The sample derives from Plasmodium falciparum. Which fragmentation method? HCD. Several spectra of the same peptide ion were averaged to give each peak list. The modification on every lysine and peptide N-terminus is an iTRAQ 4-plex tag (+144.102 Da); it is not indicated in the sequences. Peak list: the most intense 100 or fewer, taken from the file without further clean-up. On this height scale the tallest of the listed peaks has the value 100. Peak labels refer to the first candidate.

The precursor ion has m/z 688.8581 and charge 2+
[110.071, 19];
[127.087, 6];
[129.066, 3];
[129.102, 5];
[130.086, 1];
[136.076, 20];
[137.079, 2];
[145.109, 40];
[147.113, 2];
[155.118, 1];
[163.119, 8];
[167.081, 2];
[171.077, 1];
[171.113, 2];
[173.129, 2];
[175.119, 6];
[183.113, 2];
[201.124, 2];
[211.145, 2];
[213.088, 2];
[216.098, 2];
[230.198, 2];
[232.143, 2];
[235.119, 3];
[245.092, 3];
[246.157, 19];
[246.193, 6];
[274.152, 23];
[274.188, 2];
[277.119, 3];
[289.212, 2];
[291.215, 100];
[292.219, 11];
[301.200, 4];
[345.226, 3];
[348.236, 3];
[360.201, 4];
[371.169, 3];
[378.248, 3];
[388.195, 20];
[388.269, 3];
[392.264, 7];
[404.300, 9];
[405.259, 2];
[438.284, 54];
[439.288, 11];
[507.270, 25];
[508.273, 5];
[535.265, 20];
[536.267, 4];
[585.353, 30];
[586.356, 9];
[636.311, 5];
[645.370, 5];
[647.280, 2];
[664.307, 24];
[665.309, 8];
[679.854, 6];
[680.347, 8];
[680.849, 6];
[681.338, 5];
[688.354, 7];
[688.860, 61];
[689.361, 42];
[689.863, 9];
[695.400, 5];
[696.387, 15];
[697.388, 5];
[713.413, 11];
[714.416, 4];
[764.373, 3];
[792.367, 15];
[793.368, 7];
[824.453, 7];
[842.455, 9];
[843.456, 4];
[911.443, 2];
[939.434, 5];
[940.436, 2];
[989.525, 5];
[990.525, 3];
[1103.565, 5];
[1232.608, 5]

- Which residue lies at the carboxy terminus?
  Residue: lysine (K).

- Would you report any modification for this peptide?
  Modifications to report: none.

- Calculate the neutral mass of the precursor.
  1375.702 Da, i.e. (m/z − 1.00728) × 2.

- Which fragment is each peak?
  291.215	y1+
438.284	y2+
585.353	y3+
713.413	y4+
842.455	y5+
989.525	y6+
1103.565	y7+
274.152	b1+
388.195	b2+
535.265	b3+
664.307	b4+
792.367	b5+
939.434	b6+
274.188	y1-NH3+
695.400	y4-H2O+
696.387	y4-NH3+
371.169	b2-NH3+
647.280	b4-NH3+
246.157	a1+
360.201	a2+
507.270	a3+
636.311	a4+
764.373	a5+
911.443	a6+
679.854	parent-H2O++
680.347	parent-NH3++
688.860	parent++
277.119	int. FE
145.109	cleaved tag
292.219	y1+ isotope
439.288	y2+ isotope
508.273	a3+ isotope
536.267	b3+ isotope
586.356	y3+ isotope
665.309	b4+ isotope
680.849	parent-NH3++ isotope
689.361	parent++ isotope
689.863	parent++ 2nd isotope
697.388	y4-NH3+ isotope
714.416	y4+ isotope
793.368	b5+ isotope
843.456	y5+ isotope
940.436	b6+ isotope
990.525	y6+ isotope

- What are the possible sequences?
  ENFEQFFK
Posterior probability: 0.99

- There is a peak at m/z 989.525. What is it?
  At m/z 989.525 the ion is y6+, which denotes the last 6 residues (FEQFFK), charge 1+.

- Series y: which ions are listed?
  y1, y2, y3, y4, y5, y6 and y7.

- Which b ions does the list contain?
  b1, b2, b3, b4, b5 and b6.